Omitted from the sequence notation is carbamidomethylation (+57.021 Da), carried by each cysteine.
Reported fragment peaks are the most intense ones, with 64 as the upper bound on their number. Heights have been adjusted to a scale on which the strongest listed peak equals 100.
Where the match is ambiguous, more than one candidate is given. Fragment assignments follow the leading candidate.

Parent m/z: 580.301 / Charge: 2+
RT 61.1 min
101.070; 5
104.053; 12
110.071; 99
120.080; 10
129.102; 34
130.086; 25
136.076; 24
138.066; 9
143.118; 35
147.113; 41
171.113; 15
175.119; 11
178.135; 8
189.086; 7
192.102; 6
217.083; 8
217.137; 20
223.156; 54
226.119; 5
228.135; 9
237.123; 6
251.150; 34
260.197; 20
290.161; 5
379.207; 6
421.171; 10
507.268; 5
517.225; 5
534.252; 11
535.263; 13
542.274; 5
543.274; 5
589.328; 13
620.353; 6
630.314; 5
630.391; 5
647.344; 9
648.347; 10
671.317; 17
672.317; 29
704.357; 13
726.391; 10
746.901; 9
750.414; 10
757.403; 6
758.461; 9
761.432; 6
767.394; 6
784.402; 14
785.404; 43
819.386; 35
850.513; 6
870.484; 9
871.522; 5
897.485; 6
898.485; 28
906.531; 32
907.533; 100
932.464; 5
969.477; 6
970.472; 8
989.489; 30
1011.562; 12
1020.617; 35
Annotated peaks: a2 (143.12), b2 (171.11), y1 (175.12), b3 (228.14), y10-NH3^2+ (543.27), y5 (589.33), b7 (672.32), y6 (704.36), a8 (757.40), b8-H2O (767.39), b8 (785.40), y7 (819.39), y8 (932.46), y9 (989.49)
Top candidate: GLGLDDTLEAR
Confidence: confident, 99%
Molecular formula: C48H82N14O19 | Backbone bonds with an ion: 8 of 10 | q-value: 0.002 | Measured neutral mass: 1158.587 Da | Residues the ladder does not order: G1-L2, E9-A10
Likely interfering peptide: HLGAYELLLK (2+, m/z 578.84): y1 (147.11), b2 (251.15), y2 (260.20), b4 (379.21), b5 (542.27), b6 (671.32), b7 (784.40), b8 (897.49), y8 (906.53)

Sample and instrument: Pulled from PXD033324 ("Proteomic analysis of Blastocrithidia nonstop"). Sample details: organism: Blastocrithidia nonstop; strain: p57; material: cells; extract: tryptic peptides (FASP). Digest: trypsin. Tandem mass spectra were obtained on LTQ Orbitrap Elite by means of HCD fragmentation.